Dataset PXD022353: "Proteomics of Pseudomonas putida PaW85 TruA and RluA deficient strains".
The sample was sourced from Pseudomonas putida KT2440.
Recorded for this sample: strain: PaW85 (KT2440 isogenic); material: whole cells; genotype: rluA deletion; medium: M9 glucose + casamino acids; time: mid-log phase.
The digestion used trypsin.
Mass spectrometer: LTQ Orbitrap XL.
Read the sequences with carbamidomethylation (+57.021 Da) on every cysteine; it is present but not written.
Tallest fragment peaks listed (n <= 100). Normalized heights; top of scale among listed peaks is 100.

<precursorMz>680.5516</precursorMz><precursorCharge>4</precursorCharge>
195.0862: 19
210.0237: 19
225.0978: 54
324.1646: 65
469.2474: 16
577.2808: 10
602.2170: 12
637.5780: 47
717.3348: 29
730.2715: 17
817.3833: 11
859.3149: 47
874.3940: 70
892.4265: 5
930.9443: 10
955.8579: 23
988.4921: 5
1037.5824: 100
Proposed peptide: GHEDYQEINGERHDFSDLTEAEK 0.90
PTMs: none
Calculated mass: 2718.1794 Da
Precursor error: -0.8 ppm
Matched intensity: 36%
Bond coverage: 8 of 22
Neutral mass: 2718.177 Da
Order not shown by the fragments: G1-H2, E3-Y5, G10-F15, S16-L18, T19-K23
Peak identities: y5 577.2808; y8 892.4265; y14++ 817.3833; y15++ 874.3940; y16++ 930.9443; b2 195.0862; b5 602.2170; b6 730.2715; b7 859.3149